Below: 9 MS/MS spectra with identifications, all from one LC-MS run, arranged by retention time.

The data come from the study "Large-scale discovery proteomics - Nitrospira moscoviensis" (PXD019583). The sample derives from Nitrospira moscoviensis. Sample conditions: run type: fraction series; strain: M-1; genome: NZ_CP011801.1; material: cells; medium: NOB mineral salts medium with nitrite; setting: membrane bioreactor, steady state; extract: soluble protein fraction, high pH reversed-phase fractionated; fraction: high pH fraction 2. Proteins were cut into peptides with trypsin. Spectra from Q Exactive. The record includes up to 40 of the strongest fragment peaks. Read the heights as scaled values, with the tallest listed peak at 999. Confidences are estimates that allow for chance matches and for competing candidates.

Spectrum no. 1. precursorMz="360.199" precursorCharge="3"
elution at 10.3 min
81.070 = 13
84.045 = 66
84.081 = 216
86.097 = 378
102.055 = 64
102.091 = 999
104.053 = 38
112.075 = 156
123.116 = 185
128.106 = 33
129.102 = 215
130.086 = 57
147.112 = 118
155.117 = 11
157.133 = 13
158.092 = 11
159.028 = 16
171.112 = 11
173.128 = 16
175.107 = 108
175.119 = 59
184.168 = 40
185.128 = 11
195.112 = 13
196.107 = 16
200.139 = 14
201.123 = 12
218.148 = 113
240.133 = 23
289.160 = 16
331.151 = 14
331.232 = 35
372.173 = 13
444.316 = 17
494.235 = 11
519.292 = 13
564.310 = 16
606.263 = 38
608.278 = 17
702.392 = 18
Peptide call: M[+15.9949]TKEELIAK
Confidence: fairly high
Theoretical neutral mass: 1077.5740 Da; Explained intensity: 42%; Bond coverage: 4 of 8; Order taken from the database: M1-E5
Explained peaks: 84.045 is imm. E-H2O; 84.081 is imm. K-NH3; 86.097 is imm. L/I; 102.055 is imm. E; 104.053 is imm. M; 129.102 is y1-H2O; 130.086 is y1-NH3; 147.112 is y1; 200.139 is y2-H2O; 201.123 is y2-NH3; 218.148 is y2; 331.232 is y3; 372.173 is internal-EEL; 444.316 is y4

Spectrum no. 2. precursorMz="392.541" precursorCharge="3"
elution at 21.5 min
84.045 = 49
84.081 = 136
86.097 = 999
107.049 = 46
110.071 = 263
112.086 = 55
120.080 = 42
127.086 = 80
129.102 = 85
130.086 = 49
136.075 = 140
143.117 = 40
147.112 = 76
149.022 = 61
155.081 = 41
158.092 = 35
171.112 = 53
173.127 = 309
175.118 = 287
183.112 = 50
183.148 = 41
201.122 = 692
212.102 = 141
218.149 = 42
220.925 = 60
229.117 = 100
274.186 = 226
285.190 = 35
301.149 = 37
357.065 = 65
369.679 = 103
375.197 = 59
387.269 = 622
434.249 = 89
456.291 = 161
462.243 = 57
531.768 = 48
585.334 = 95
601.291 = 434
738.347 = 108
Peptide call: LGGPLHPEAER
Confidence: high
Theoretical neutral mass: 1174.6095 Da; Explained intensity: 46%; Bond coverage: 6 of 10; Order taken from the database: G3-L5, P7-E8, A9-E10
Explained peaks: 84.045 is imm. E-H2O; 86.097 is imm. L/I; 110.071 is imm. H; 112.086 is imm. R-NH3; 127.086 is internal-GP-CO; 143.117 is a2; 155.081 is internal-GP; 158.092 is y1-NH3; 171.112 is b2; 175.118 is y1; 212.102 is internal-GGP; 301.149 is y5²⁺; 369.679 is y6²⁺; 375.197 is y3; 531.768 is y10²⁺; 601.291 is y5; 738.347 is y6

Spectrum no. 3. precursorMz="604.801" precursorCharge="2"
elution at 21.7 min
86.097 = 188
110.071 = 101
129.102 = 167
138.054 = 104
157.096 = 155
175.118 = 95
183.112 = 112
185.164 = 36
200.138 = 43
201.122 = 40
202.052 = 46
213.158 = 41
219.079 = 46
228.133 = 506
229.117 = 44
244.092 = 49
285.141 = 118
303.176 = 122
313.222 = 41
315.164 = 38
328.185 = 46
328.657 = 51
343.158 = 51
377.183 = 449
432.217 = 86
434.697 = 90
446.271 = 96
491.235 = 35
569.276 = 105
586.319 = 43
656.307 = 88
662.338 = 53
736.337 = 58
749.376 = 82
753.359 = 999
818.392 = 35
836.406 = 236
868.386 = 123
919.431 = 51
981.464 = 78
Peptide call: AGVLDPSHEAGR
Confidence: high
Theoretical neutral mass: 1207.5945 Da; Explained intensity: 69%; Bond coverage: 8 of 11; Order taken from the database: A1-V3, A10-G11
Explained peaks: 86.097 is imm. L/I; 110.071 is imm. H; 175.118 is y1; 185.164 is internal-VL-CO; 200.138 is a3; 201.122 is internal-LD-CO; 213.158 is internal-VL; 228.133 is b3; 229.117 is internal-LD; 303.176 is y3; 328.185 is internal-VLD; 328.657 is y6²⁺; 377.183 is y7²⁺; 432.217 is y4; 434.697 is y8²⁺; 491.235 is y9²⁺; 569.276 is y5; 656.307 is y6; 736.337 is y7-NH3; 753.359 is y7; 868.386 is y8; 981.464 is y9
Further peaks fit a co-eluting peptide: GVAM[+15.9949]SSTDGLTR (2+), giving 157.096 is b2; 446.271 is y4; 662.338 is y6; 749.376 is y7; 836.406 is y8

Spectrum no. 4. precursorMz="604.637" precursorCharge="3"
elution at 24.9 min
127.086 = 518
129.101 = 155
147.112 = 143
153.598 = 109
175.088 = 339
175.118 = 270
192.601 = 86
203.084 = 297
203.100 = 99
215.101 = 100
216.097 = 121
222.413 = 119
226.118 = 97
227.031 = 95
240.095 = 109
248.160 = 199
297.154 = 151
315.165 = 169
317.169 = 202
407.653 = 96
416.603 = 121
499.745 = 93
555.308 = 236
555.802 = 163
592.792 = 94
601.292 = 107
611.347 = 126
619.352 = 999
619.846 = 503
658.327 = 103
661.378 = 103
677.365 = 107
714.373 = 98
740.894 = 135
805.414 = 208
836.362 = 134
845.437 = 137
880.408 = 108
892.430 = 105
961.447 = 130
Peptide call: AMEQDPTIGERPSRPK
Confidence: fairly high
Theoretical neutral mass: 1810.8996 Da; Explained intensity: 31%; Bond coverage: 4 of 15; Order taken from the database: A1-M2, Q4-D5, P6-P15
Explained peaks: 129.101 is y1-H2O; 147.112 is y1; 175.088 is a2; 203.084 is b2; 619.352 is y11²⁺; 740.894 is y13²⁺; 805.414 is y14²⁺

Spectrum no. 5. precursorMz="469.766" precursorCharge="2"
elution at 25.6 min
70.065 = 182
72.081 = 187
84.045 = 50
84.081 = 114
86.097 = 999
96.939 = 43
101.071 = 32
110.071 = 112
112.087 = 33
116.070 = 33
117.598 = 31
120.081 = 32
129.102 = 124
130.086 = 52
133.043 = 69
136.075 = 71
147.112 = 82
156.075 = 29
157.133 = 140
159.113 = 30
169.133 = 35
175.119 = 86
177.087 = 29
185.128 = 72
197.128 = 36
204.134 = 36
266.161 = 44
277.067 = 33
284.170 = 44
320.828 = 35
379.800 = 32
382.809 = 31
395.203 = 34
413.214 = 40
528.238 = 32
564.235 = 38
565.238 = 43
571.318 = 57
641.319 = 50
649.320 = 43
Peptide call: LAILDEHK
Confidence: high
Theoretical neutral mass: 937.5233 Da; Explained intensity: 60%; Bond coverage: 6 of 7; Order taken from the database: L1-A2
Explained peaks: 84.045 is imm. E-H2O; 84.081 is imm. K-NH3; 86.097 is imm. L/I; 110.071 is imm. H; 129.102 is y1-H2O; 130.086 is y1-NH3; 147.112 is y1; 157.133 is a2; 185.128 is b2; 266.161 is y2-H2O; 284.170 is y2; 395.203 is y3-H2O; 413.214 is y3; 528.238 is y4; 641.319 is y5

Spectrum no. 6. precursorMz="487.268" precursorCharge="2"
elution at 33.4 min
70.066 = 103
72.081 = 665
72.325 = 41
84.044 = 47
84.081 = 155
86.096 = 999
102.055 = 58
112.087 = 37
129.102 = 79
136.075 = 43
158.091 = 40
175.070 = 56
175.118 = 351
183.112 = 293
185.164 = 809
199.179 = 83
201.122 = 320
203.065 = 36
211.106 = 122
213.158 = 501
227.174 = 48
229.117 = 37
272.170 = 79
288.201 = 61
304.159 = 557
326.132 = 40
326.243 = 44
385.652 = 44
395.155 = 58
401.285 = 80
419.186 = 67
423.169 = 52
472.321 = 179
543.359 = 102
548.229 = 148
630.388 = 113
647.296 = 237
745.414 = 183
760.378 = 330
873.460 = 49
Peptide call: EVDSAALIR
Confidence: high
Theoretical neutral mass: 972.5240 Da; Explained intensity: 50%; Bond coverage: 7 of 8; Order taken from the database: E1-V2
Explained peaks: 72.081 is imm. V; 84.044 is imm. E-H2O; 86.096 is imm. L/I; 102.055 is a1; 112.087 is imm. R-NH3; 158.091 is y1-NH3; 175.070 is internal-DS-CO; 175.118 is y1; 199.179 is internal-LI-CO; 201.122 is a2; 203.065 is internal-DS; 211.106 is b2-H2O; 227.174 is internal-LI; 229.117 is b2; 288.201 is y2; 326.132 is b3-H2O; 401.285 is y3; 472.321 is y4; 543.359 is y5; 630.388 is y6; 745.414 is y7

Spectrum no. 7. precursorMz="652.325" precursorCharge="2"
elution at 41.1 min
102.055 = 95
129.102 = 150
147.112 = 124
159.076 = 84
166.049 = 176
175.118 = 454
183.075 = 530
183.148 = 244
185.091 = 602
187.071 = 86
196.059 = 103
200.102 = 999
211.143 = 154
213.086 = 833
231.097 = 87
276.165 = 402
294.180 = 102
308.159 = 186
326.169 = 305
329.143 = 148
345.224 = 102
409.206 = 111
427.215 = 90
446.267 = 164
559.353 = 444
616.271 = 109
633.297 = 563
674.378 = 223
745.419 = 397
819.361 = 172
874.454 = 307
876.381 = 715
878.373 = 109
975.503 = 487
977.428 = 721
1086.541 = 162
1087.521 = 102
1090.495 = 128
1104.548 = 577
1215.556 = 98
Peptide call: AQETEADLTGLR
Confidence: high
Theoretical neutral mass: 1302.6416 Da; Explained intensity: 47%; Bond coverage: 9 of 11; Order taken from the database: A1-Q2, G10-L11
Explained peaks: 102.055 is imm. E; 159.076 is internal-TG; 175.118 is y1; 183.075 is b2-NH3; 187.071 is internal-AD; 200.102 is b2; 231.097 is internal-ET; 329.143 is b3; 345.224 is y3; 446.267 is y4; 559.353 is y5; 674.378 is y6; 745.419 is y7; 874.454 is y8; 975.503 is y9; 1086.541 is y10-H2O; 1087.521 is y10-NH3; 1104.548 is y10
Further peaks fit a co-eluting peptide: DPLTGGEPMETR (2+), giving 213.086 is b2; 276.165 is y2; 326.169 is b3; 427.215 is b4; 633.297 is y5; 819.361 is y7; 876.381 is y8; 977.428 is y9

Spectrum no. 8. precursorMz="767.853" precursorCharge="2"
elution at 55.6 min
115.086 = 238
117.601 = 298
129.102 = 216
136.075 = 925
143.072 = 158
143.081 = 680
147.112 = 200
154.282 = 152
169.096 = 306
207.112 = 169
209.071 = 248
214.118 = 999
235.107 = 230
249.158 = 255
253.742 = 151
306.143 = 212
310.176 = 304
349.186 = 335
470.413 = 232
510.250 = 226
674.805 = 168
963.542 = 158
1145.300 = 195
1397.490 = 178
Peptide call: AAAYIQDYEAEYK
Confidence: fairly high
Theoretical neutral mass: 1533.6987 Da; Explained intensity: 61%; Bond coverage: 5 of 12; Order taken from the database: Y4-E9, A10-E11
Explained peaks: 115.086 is a2; 129.102 is y1-H2O; 136.075 is imm. Y; 143.081 is b2; 147.112 is y1; 207.112 is internal-AY-CO; 214.118 is b3; 235.107 is internal-AY; 306.143 is internal-AAY; 310.176 is y2; 510.250 is y4

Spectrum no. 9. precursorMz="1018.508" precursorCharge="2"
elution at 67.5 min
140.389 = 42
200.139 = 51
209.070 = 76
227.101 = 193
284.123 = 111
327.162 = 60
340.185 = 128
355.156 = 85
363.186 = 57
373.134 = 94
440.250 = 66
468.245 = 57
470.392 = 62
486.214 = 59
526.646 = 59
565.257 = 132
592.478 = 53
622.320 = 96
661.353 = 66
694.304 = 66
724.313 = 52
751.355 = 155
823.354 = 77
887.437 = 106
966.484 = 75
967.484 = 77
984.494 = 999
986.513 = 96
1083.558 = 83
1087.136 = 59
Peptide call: AGPELNEEIVPPEANLESK
Confidence: fairly high
Theoretical neutral mass: 2035.0110 Da; Explained intensity: 79%; Bond coverage: 7 of 18; Order taken from the database: A1-E4, N6-I9, P12-E13, A14-L16, E17-K19
Explained peaks: 227.101 is internal-PE; 284.123 is internal-GPE; 327.162 is a4; 340.185 is internal-PEL; 355.156 is b4; 363.186 is y3; 373.134 is internal-NEE; 440.250 is a5; 468.245 is b5; 486.214 is internal-ELNE; 565.257 is b6-NH3; 622.320 is internal-PPEANL; 661.353 is y6; 694.304 is b7-NH3; 823.354 is b8-NH3; 887.437 is y8; 966.484 is y9-H2O; 967.484 is y9-NH3; 984.494 is y9; 1083.558 is y10